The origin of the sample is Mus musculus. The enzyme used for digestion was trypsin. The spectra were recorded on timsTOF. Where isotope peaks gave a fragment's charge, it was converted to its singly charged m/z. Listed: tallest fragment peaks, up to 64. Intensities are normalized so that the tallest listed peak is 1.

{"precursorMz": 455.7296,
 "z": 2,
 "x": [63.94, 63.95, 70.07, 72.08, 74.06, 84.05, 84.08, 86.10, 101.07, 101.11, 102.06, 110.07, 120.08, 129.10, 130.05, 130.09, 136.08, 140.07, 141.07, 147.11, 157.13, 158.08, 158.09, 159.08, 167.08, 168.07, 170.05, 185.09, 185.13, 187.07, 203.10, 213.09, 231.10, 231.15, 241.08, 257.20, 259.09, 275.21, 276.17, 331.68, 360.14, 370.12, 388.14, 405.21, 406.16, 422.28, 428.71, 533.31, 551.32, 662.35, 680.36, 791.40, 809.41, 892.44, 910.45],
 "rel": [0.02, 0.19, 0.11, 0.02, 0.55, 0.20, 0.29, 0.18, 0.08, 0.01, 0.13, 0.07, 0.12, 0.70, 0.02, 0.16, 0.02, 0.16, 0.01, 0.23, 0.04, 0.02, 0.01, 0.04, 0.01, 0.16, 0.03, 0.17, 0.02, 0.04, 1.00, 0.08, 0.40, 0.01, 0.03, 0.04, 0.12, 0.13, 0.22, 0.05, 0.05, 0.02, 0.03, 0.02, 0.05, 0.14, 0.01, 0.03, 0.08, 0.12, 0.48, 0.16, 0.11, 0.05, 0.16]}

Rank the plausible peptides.
TEEEFKK (firm)

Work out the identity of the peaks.
147.11 y1, 275.21 y2, 422.28 y3, 551.32 y4, 680.36 y5, 809.41 y6, 231.10 b2, 360.14 b3, 129.10 y1-H2O, 130.09 y1-NH3, 257.20 y2-H2O, 533.31 y4-H2O, 662.35 y5-H2O, 331.68 y5-H2O(2+), 791.40 y6-H2O, 213.09 b2-H2O, 74.06 a1, 203.10 a2, 910.45 precursor, 241.08 internal-EE-H2O, 259.09 internal-EE, 276.17 internal-FK, 370.12 internal-EEE-H2O, 388.14 internal-EEE, 405.21 internal-EFK, 406.16 internal-EEF, 84.05 immonium E-H2O, 84.08 immonium K-NH3, 101.11 immonium K, 102.06 immonium E, 120.08 immonium F

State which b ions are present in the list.
b2 and b3.

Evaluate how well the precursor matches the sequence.
The m/z calculates to 455.7295, so the error is +0.3 ppm.

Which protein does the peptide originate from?
Protein disulfide-isomerase A3 (Pdia3, P27773), residues 141 to 147.

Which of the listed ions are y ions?
y1, y2, y3, y4, y5 and y6.